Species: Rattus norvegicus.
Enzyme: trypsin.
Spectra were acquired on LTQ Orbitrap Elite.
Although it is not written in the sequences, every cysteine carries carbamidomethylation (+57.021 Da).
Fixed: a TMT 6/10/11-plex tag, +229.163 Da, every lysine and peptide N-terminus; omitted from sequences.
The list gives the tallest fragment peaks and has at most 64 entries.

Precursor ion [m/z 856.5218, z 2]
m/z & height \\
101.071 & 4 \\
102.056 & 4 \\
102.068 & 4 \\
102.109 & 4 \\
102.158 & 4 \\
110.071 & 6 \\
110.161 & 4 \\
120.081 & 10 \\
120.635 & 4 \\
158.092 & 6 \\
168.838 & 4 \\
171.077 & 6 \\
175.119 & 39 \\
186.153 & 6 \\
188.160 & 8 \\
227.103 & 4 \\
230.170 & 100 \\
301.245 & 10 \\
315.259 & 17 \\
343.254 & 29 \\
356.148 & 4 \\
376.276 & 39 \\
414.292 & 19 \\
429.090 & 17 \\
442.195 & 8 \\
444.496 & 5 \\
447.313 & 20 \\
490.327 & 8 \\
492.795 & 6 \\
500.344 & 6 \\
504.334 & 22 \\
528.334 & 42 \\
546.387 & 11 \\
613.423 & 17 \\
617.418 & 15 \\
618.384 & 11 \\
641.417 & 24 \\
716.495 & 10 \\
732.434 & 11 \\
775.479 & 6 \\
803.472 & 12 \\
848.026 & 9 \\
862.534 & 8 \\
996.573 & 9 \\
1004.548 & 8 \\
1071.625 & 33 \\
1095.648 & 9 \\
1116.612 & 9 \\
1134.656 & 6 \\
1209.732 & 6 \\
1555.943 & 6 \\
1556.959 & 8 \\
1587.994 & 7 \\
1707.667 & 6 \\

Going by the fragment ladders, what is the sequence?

Since the precursor at m/z 856.5218 has charge 2+, its neutral mass is 1711.029 Da.

The y ladder begins at 19.018 (water plus a proton) and is read from the C-terminus:
y1 376.276: +357.258 = K(+229.16)
y2 504.334: +128.058 = Q
y3 617.418: +113.084 = L/I
y? 1071.625: +454.207 = a stretch of undetermined residues
MH+ - last y ion: 640.41 = a stretch of undetermined residues

b ladder, read from the N-terminal end, beginning with a proton (1.007):
b1 343.254: +342.247 = L/I with the terminal +229.16
b2 414.292: +71.038 = A
b3 528.334: +114.042 = N
b4 641.417: +113.083 = L/I

Together the steps give LANL<gap 454.207>LQK, with each open stretch written as its mass. Read L as L or I.

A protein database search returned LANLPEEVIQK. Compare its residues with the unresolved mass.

The gap of 454.207 is PEEV, calculated 454.206.
Calculated mass 1711.029 Da; observed 1711.029 Da.

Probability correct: 99%
Peak labels:
101.071,imm(Q)
102.056,imm(E)
230.170,tag ion
315.259,a1
343.254,b1
356.148,internal-PEE
376.276,y1
414.292,b2
500.344,a3
504.334,y2
528.334,b3
613.423,a4
617.418,y3
641.417,b4
1071.625,y7